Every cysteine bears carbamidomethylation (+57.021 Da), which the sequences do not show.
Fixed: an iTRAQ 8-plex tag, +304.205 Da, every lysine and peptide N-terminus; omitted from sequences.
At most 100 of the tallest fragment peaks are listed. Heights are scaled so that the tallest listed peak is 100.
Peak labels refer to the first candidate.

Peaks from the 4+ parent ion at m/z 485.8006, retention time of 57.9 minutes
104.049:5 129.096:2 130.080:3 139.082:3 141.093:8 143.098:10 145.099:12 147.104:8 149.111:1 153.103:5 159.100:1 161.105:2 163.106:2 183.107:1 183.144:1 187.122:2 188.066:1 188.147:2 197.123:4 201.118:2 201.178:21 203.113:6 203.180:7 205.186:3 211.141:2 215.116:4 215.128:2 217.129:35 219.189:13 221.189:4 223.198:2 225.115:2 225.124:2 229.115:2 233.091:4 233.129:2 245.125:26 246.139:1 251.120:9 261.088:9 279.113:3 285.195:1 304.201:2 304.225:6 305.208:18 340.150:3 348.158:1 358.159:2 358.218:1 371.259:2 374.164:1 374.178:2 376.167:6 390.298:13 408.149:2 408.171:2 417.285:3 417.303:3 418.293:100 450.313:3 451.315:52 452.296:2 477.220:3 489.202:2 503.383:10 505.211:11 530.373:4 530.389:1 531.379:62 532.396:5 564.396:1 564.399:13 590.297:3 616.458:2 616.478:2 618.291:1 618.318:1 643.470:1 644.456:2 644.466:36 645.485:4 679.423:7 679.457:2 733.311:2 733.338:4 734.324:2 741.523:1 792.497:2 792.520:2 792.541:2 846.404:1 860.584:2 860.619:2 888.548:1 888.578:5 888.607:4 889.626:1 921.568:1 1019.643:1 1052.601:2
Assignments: 451.315: y1, 564.399: y2, 679.423: y3, 792.520: y4, 921.568: y5, 1052.601: y6, 418.293: b1, 531.379: b2, 644.466: b3, 741.523: b4, 888.578: b5, 1019.643: b6, 390.298: a1, 503.383: a2, 616.478: a3, 860.584: a5, 251.120: int FM-CO, 261.088: int ME, 279.113: int FM, 340.150: int ELD-H2O, 358.159: int ELD, 376.167: int PFM, 489.202: int MELD, 505.211: int PFME, 618.291: int PFMEL
Leading candidate: LILPFMELDIK [99%]
Theoretical neutral mass: 1939.1678 Da
Matched intensity: 53%
Cleavages seen: 10 of 10
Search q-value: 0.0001
Protein: Isocitrate dehydrogenase [NADP] (Ahy_A07g032256, A0A444YCA5)
Protein positions: 32-42
Observed mass: 1939.173 Da

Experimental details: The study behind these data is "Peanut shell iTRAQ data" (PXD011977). The material is from Arachis hypogaea. Conditions of this sample: run type: fraction series; material: shell; extract: high-pH reversed-phase peptide fraction; itraq channels: mixed treatment conditions. Digest: trypsin. Instrument: TripleTOF 5600.